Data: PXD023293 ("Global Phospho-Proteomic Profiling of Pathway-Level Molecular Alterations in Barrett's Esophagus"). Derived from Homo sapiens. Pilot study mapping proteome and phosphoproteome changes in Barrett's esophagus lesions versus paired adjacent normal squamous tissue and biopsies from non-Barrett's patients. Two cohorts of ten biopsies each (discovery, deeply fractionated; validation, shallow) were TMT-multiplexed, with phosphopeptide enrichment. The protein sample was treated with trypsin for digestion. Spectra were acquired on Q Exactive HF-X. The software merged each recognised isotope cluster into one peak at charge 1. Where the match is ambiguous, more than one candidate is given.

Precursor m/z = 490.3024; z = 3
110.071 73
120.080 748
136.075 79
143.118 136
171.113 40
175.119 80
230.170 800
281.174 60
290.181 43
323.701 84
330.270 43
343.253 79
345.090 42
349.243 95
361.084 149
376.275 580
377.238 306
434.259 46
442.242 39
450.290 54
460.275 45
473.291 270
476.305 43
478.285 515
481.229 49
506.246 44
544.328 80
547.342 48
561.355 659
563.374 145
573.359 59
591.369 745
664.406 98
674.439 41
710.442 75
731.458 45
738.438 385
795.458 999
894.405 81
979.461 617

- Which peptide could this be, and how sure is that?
  1. (+229.16)-FTLFGIANK(+229.16) (confidence 0.99)

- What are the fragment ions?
  b5 = 795.458 | intact tag = 230.170 | immonium F = 120.080 | b3 = 591.369 | y3 = 561.355 | y1 = 376.275 | b2 = 478.285 | b4 = 738.438 | b1 = 377.238 | y2-NH3 = 473.291 | a3 = 563.374 | int GI-CO = 143.118 | a1 = 349.243 | y3-NH3 = 544.328 | a4 = 710.442 | b3-H2O = 573.359 | a2 = 450.290 | y5 = 731.458 | b2-H2O = 460.275 | y4 = 674.439 | int GI = 171.113